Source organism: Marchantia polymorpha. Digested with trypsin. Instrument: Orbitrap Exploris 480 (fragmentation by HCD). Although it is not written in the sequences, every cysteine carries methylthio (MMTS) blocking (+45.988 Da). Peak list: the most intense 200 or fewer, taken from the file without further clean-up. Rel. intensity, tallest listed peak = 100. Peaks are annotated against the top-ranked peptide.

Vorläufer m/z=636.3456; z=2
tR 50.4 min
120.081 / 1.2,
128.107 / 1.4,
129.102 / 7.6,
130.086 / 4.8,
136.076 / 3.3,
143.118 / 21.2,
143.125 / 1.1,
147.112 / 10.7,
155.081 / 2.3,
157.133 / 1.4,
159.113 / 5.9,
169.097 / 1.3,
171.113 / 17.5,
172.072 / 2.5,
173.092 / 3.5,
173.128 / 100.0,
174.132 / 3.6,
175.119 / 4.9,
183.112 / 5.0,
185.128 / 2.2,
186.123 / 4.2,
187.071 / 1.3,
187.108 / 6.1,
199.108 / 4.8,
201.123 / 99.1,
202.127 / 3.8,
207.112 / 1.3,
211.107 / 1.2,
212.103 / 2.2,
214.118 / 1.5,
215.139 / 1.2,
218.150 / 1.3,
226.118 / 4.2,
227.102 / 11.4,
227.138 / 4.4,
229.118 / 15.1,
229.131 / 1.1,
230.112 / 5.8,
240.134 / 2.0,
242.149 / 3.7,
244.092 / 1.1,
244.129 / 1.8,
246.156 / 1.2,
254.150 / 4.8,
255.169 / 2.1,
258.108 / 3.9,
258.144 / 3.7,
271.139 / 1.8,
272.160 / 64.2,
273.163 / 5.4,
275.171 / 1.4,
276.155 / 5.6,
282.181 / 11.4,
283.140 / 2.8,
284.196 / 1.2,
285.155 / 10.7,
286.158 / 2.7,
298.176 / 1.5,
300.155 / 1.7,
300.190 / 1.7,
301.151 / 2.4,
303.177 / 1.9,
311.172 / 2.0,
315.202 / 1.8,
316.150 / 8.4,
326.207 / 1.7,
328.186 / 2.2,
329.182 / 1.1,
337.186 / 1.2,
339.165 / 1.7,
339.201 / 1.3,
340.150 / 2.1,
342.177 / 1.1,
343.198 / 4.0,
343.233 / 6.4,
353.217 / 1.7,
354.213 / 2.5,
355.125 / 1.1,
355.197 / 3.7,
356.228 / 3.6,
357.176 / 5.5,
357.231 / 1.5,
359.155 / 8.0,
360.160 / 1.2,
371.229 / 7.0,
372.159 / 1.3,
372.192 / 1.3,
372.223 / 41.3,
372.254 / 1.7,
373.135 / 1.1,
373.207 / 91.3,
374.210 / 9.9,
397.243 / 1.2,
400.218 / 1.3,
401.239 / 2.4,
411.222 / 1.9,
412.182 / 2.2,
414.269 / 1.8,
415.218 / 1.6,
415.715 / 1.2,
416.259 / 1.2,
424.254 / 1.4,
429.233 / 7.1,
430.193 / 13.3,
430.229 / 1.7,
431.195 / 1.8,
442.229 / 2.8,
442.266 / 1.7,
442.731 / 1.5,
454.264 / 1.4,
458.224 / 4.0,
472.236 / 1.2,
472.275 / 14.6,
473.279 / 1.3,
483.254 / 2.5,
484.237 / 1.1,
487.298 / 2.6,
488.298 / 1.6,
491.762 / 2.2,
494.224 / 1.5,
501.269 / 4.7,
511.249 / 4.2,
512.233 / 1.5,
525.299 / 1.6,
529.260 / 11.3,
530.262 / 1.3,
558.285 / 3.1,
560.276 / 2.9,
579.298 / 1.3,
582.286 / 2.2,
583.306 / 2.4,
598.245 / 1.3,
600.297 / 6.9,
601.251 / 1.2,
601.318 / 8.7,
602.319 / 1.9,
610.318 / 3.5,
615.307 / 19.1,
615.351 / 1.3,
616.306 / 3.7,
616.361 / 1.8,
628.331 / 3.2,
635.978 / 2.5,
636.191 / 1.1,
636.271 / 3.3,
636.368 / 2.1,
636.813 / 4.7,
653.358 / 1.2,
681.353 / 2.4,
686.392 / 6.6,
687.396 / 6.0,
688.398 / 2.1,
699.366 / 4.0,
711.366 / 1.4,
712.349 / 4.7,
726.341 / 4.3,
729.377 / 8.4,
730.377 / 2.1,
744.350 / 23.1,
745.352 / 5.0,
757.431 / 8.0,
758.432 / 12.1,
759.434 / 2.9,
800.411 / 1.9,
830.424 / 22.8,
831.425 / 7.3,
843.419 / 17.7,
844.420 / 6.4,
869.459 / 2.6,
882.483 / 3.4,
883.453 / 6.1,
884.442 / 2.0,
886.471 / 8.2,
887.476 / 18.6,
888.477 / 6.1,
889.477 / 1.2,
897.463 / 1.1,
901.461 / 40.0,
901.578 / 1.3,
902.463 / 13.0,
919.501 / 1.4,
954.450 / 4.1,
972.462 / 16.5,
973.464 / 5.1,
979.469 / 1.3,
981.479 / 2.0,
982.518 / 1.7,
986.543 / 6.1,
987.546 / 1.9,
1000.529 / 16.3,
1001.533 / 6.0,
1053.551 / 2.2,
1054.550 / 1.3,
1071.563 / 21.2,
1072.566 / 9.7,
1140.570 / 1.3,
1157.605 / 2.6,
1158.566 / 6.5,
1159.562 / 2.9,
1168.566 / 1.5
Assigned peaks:
  147.112 y1 +K
  276.155 y2 +E
  373.207 y3 +P
  472.275 y4 +V
  601.318 y5 +E
  729.377 y6 +Q
  830.424 y7 +T
  901.461 y8 +A
  1000.529 y9 +V
  1071.563 y10 +A
  201.123 b2 +SL
  272.160 b3 +A
  371.229 b4 +V
  442.266 b5 +A
  800.411 b8 +TQE
  129.102 y1-H2O
  130.086 y1-NH3
  258.144 y2-H2O
  355.197 y3-H2O
  454.264 y4-H2O
  583.306 y5-H2O
  711.366 y6-H2O
  712.349 y6-NH3
  883.453 y8-H2O
  884.442 y8-NH3
  442.229 y8-H2O++
  982.518 y9-H2O
  491.762 y9-H2O++
  1053.551 y10-H2O
  183.112 b2-H2O
  254.150 b3-H2O
  353.217 b4-H2O
  424.254 b5-H2O
  525.299 b6-H2O
  653.358 b7-H2O
  173.128 a2
  343.233 a4
  414.269 a5
  143.118 int(AV-CO)
  155.081 int(AT-H2O)
  157.133 int(LA-CO)
  171.113 int(AV)
  173.092 int(AT)
  185.128 int(LA)
  199.108 int(PE-CO)
  211.107 int(EV-H2O)
  212.103 int(TQ-H2O)
  227.102 int(PE)
  229.118 int(EV)
  230.112 int(TQ)
  242.149 int(AVA)
  258.108 int(QE)
  283.140 int(ATQ-H2O)
  284.196 int(LAV)
  301.151 int(ATQ)
  339.165 int(QEV-H2O)
  343.198 int(AVAT)
  357.176 int(QEV)
  359.155 int(TQE)
  400.218 int(VATQ)
  430.193 int(ATQE)
  458.224 int(TQEV)
  174.132 a2 M+1
  202.127 b2 M+1
  273.163 b3 M+1
  360.160 int(TQE) M+1
  374.210 y3 M+1
  431.195 int(ATQE) M+1
  442.731 y8-H2O++ M+1
  473.279 y4 M+1
  602.319 y5 M+1
  730.377 y6 M+1
  831.425 y7 M+1
  902.463 y8 M+1
  1001.533 y9 M+1
  1054.550 y10-H2O M+1
  1072.566 y10 M+1
First choice: SLAVATQEVPEK (0.99)
Elemental formula: C55H94N14O20 | Monoisotopic mass: 1270.6769 Da | Precursor error: -0.2 ppm | Matched intensity: 62% | Bond coverage: 10 of 11 | Source protein: Plasma membrane ATPase (Mp_3g12440, A0AAF6B030) | Organism: Marchantia polymorpha | Precursor neutral mass: 1270.677 Da | Residues the ladder does not order: S1-L2
Looks chimeric with: ISVEVEGGEPGAK, 2+, precursor 636.33. Ions: y2 218.150, y3 275.171, b3 300.190, y4 372.223, b4 429.233, y5 501.269, y6 558.285, y7 615.307, y8 744.350, y9 843.419, y10 972.462, y12 1158.566